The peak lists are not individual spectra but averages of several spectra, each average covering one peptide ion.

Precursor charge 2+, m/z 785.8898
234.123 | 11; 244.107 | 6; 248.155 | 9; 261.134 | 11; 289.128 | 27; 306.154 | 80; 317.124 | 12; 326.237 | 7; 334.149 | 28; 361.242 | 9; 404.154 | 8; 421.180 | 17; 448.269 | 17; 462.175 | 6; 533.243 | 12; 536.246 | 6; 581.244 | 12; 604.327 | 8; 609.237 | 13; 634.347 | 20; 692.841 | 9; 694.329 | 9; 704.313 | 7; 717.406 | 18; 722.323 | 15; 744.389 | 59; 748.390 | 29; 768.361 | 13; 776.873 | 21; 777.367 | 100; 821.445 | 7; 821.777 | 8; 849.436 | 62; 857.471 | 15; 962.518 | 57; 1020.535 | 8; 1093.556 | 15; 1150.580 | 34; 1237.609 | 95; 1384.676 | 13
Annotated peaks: y2 at 248.155, a2 at 306.154, b2 at 334.149, y3 at 361.242, b3 at 421.180, y4 at 448.269, a5 at 581.244, b5 at 609.237, y5 at 634.347, y12^2+ at 692.841, a6 at 694.329, b6-18 at 704.313, b6 at 722.323, y6 at 748.390, parent-18^2+ at 776.873, parent-17^2+ at 777.367, y7 at 849.436, y8 at 962.518, y9 at 1093.556, y10 at 1150.580, y11 at 1237.609, y12 at 1384.676
Proposed peptide: WFSGMLTNWSITK
Probability: 99%
Elemental formula: C74H107N17O19S
Monoisotopic mass: 1569.7650 Da
Backbone bonds with an ion: 11 of 12
Order not shown by the fragments: T12-K13

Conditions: Sample: Zea mays. Dissociation method: CID.